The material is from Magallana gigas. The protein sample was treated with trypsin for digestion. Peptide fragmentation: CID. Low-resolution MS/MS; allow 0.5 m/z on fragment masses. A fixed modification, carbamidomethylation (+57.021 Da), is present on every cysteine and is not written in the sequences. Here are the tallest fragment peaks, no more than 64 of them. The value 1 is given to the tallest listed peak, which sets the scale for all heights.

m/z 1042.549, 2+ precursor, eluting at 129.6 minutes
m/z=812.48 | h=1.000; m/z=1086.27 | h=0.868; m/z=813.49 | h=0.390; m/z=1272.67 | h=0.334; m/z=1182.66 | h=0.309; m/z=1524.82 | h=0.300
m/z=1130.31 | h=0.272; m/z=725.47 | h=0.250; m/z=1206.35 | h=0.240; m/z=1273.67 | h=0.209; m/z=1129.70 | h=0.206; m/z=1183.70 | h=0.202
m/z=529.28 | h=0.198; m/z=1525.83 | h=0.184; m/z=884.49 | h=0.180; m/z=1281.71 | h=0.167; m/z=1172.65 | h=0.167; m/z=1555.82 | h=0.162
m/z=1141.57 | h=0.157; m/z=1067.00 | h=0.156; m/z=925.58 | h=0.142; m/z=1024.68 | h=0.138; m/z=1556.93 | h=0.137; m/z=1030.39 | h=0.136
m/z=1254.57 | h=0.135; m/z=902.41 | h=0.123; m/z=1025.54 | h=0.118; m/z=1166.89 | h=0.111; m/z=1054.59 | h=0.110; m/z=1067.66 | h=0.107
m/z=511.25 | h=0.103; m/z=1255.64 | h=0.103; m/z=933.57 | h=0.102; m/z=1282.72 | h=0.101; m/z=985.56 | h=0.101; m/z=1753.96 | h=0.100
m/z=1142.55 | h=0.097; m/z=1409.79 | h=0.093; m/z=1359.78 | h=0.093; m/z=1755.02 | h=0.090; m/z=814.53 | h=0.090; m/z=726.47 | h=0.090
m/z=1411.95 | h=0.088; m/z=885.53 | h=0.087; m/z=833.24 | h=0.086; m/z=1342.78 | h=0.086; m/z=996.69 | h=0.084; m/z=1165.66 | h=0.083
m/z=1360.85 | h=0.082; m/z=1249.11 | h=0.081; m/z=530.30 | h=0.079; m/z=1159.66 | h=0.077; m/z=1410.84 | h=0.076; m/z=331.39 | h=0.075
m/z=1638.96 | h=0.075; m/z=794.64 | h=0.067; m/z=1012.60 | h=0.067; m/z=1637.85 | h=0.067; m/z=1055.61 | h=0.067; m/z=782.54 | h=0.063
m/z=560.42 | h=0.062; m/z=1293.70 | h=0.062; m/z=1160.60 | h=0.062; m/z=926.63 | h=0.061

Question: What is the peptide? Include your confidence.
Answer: EFGLIDQVQEISPVPTPSK
Conf.: 0.99

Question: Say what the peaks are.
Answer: y_8 812.48; y_8 13C 813.49; b_11 1272.67; y_11 1182.66; y_14 1524.82; y_7 725.47; b_11 13C 1273.67; y_11 13C 1183.70; y_5 529.28; y_14 13C 1525.83; b_8-H2O 884.49; y_12 1281.71; b_14 1555.82; b_10-H2O 1141.57; y_9 925.58; b_14 13C 1556.93; b_11-H2O 1254.57; b_8 902.41; y_10 1054.59; y_5-H2O 511.25; y_12 13C 1282.72; b_16 1753.96; y_13 1409.79; b_12 1359.78; b_16 13C 1755.02; y_7 13C 726.47; y_11-NH3 1165.66; b_12 13C 1360.85; y_5 13C 530.30; b_10 1159.66; y_13 13C 1410.84; y_3 331.39; y_15 13C 1638.96; b_9-H2O 1012.60; y_15 1637.85; y_10 13C 1055.61; b_5 560.42; b_10 13C 1160.60; y_9 13C 926.63